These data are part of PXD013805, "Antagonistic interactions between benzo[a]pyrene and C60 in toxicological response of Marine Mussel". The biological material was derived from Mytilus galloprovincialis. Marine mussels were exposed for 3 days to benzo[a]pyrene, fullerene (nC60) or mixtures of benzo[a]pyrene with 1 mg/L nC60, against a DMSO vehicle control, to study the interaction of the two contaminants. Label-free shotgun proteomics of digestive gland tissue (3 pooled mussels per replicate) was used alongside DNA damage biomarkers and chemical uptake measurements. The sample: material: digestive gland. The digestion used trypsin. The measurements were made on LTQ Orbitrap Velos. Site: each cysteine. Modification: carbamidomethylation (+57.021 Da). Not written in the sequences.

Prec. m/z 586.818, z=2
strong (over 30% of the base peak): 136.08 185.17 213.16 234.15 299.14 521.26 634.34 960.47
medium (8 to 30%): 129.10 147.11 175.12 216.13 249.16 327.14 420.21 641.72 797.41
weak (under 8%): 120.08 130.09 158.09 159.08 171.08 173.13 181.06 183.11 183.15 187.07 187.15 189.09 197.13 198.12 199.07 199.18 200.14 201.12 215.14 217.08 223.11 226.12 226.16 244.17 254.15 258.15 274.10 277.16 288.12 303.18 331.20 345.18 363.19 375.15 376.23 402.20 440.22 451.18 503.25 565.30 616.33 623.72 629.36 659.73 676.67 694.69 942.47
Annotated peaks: 129.10 (y1-H2O), 130.09 (y1-NH3), 136.08 (immonium Y), 147.11 (y1), 159.08 (internal TG), 185.17 (a2), 187.07 (internal GE), 187.15 (internal IT-CO), 189.09 (internal ES-CO), 197.13 (internal IT-H2O), 199.07 (internal ES-H2O), 213.16 (b2), 215.14 (internal IT), 216.13 (y2-H2O), 217.08 (internal ES), 234.15 (y2), 249.16 (internal IY-CO), 274.10 (internal GES), 277.16 (internal IY), 288.12 (internal TGE), 299.14 (internal YY-CO), 327.14 (internal YY), 345.18 (y3-H2O), 363.19 (y3), 375.15 (internal TGES), 376.23 (b3), 402.20 (y4-H2O), 420.21 (y4), 440.22 (internal IYY), 503.25 (y5-H2O), 521.26 (y5), 616.33 (y6-H2O), 634.34 (y6), 797.41 (y7), 942.47 (y8-H2O), 960.47 (y8)
Best match: VIYYITGESK - secure
Molecular formula: C55H85N11O17 | Theoretical neutral mass: 1171.6125 Da | Intensity explained: 82% | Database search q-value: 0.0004 | Order not shown by the fragments: V1-I2